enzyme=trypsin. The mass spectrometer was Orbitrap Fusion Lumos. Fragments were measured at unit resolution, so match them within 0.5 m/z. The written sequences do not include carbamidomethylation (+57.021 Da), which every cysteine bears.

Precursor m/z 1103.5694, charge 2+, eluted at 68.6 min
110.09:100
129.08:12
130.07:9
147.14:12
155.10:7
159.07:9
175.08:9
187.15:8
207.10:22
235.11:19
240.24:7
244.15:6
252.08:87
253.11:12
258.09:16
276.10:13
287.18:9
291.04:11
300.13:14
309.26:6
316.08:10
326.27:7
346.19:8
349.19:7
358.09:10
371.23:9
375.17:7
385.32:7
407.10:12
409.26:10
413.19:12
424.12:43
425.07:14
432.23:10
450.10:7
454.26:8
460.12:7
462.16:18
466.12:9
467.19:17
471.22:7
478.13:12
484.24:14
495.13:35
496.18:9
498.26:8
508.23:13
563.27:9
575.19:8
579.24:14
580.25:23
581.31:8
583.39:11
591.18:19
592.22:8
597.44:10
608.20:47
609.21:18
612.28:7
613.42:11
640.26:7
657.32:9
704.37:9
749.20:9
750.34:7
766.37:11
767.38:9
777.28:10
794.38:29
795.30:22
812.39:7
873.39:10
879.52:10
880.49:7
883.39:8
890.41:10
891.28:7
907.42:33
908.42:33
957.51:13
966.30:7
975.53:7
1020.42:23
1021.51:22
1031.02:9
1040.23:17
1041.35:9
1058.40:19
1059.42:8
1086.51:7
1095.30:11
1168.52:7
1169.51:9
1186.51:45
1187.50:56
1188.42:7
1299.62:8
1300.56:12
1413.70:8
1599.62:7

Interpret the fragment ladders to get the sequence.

The precursor appears at m/z 1103.5694 with charge 2+; its neutral mass is 2205.124 Da.

y series | from C-terminus | start H2O + H+ (19.018):
y1 147.14: +128.12 = K/Q
y2 276.10: +128.96 = E
y3 375.17: +99.07 = V
y4 462.16: +86.99 = S
y5 575.19: +113.03 = L/I
y6 704.37: +129.18 = E
y8 975.53: +271.16 = maybe D + R; order not shown
y10 1186.51: +210.98 = maybe N + P; order not shown
y11 1299.62: +113.11 = L/I
Last y ion to whole peptide (MH+): 906.51 = a gap (residues unknown)

b ions: N-terminus first, starting mass one proton (1.007):
b2 252.08: +251.07 = maybe H + N; order not shown
b3 309.26: +57.18 = G
b4 424.12: +114.86 = D
b5 495.13: +71.01 = A
b6 608.20: +113.07 = L/I
b7 794.38: +186.18 = W
b8 907.42: +113.04 = L/I
b9 1020.42: +113.00 = L/I

So far the sequence reads [251.07 Da]GDALWLL[210.98 Da][271.16 Da]ELSVE(K/Q), with masses in place of the unread parts. L is written for L/I.

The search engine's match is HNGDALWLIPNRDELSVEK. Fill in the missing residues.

HN accounts for the 251.07 gap (calc. 251.102).
PN accounts for the 210.98 gap (calc. 211.096).
RD accounts for the 271.16 gap (calc. 271.128).
Peptide mass: 2205.118 Da (calculated).

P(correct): 99%
Peaks accounted for: 147.14 y1; 276.10 y2; 375.17 y3; 462.16 y4; 575.19 y5; 704.37 y6; 975.53 y8; 1186.51 y10; 1299.62 y11; 252.08 b2; 309.26 b3; 424.12 b4; 495.13 b5; 608.20 b6; 794.38 b7; 907.42 b8; 1020.42 b9; 129.08 y1-H2O; 258.09 y2-H2O; 358.09 y3-NH3; 1168.52 y10-H2O; 1169.51 y10-NH3; 235.11 b2-NH3; 291.04 b3-H2O; 407.10 b4-NH3; 478.13 b5-NH3; 591.18 b6-NH3; 777.28 b7-NH3; 890.41 b8-NH3; 467.19 a5; 580.25 a6; 766.37 a7; 159.07 immonium W; 425.07 b4 isotope; 496.18 b5 isotope; 592.22 b6-NH3 isotope; 609.21 b6 isotope; 891.28 b8-NH3 isotope